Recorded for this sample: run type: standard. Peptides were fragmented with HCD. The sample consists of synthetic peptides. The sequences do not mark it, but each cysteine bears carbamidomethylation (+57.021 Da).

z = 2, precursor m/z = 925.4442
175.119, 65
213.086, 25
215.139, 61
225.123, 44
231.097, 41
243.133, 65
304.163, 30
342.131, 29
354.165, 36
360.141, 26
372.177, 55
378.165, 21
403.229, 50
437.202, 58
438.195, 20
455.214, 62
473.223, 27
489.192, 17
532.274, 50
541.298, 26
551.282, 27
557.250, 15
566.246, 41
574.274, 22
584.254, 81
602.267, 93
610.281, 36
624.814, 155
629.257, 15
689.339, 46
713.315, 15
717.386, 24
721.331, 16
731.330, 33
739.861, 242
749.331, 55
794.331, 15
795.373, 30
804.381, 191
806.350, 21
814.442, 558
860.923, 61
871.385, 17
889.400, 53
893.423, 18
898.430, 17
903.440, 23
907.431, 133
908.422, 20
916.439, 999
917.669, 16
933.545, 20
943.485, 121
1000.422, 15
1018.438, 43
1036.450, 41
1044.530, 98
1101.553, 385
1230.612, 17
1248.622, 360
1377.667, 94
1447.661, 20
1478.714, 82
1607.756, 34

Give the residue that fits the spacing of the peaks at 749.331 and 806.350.
The step is 57.019; glycine (G) has residue mass 57.021 and matches it.

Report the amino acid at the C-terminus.
Residue: arginine (R).

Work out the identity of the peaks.
175.119 = y1+, 304.163 = y2+, 403.229 = y3+, 532.274 = y4+, 717.386 = y6+, 814.442 = y7+, 943.485 = y8+, 1044.530 = y9+, 1101.553 = y10+, 551.282 = y10++, 1248.622 = y11+, 624.814 = y11++, 1377.667 = y12+, 689.339 = y12++, 1478.714 = y13+, 739.861 = y13++, 1607.756 = y14+, 804.381 = y14++, 860.923 = y15++, 243.133 = b2+, 372.177 = b3+, 473.223 = b4+, 602.267 = b5+, 749.331 = b6+, 806.350 = b7+, 1036.450 = b9+, 1447.661 = b13+, 1230.612 = y11-H2O+, 795.373 = y14-H2O++, 225.123 = b2-H2O+, 354.165 = b3-H2O+, 455.214 = b4-H2O+, 584.254 = b5-H2O+, 731.330 = b6-H2O+, 889.400 = b8-H2O+, 1018.438 = b9-H2O+, 215.139 = a2+, 574.274 = a5+, 916.439 = p-H2O++, 213.086 = internal-ET-H2O, 231.097 = internal-ET, 342.131 = internal-ETE-H2O, 360.141 = internal-ETE, 378.165 = internal-TEF

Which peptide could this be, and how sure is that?
ELETEFGTEPGKEVER [confident, 99%]

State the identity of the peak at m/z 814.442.
m/z 814.442 is assigned as y7+, that is, the last 7 residues (PGKEVER), charge 1+.

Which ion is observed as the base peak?
The peak at m/z 916.439 belongs to p-H2O++, i.e. the whole peptide after loss of water.

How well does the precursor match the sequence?
The m/z calculates to 925.4443, so the error is -0.2 ppm.

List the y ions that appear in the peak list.
y1, y2, y3, y4, y6, y7, y8, y9, y10, y11, y12, y13, y14 and y15.